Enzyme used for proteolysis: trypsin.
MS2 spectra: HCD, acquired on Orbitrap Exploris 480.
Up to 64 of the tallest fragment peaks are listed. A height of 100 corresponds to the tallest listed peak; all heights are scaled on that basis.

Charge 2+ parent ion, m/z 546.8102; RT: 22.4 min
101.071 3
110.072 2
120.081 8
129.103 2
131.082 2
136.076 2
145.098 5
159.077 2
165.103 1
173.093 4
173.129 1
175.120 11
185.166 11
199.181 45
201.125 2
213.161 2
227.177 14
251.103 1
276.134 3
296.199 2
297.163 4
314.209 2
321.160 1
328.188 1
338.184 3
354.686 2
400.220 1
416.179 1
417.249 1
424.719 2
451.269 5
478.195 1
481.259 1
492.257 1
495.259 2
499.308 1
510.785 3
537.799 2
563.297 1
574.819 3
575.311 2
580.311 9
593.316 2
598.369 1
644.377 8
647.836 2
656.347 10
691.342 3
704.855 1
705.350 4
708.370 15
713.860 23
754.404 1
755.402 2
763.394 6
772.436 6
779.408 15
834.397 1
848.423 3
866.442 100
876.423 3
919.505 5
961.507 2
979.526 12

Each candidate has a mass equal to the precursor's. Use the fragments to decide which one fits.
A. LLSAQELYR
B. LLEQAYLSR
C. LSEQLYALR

Best fit: A
Match counts for b and y ions: 11 for A, 4 for B and 3 for C.

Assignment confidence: high
Annotation:
175.12  y_1
338.18  y_2
451.27  y_3
580.31  y_4
708.37  y_5
354.69  y_5(2+)
779.41  y_6
866.44  y_7
979.53  y_8
227.18  b_2
314.21  b_3
321.16  y_2-NH3
691.34  y_5-NH3
848.42  y_7-H2O
424.72  y_7-H2O(2+)
961.51  y_8-H2O
481.26  y_8-H2O(2+)
296.20  b_3-H2O
199.18  a_2
537.80  precursor-H2O(2+)
131.08  internal SA-CO
159.08  internal SA
173.13  internal LS-CO
201.13  internal LS
400.22  internal LSAQ
416.18  internal SAQE
101.07  immonium Q
136.08  immonium Y
Looks chimeric with: TAFQVQLER (2+, m/z 546.30): b_2 173.09, y_3 417.25, y_5 644.38, y_6 772.44, y_7 919.51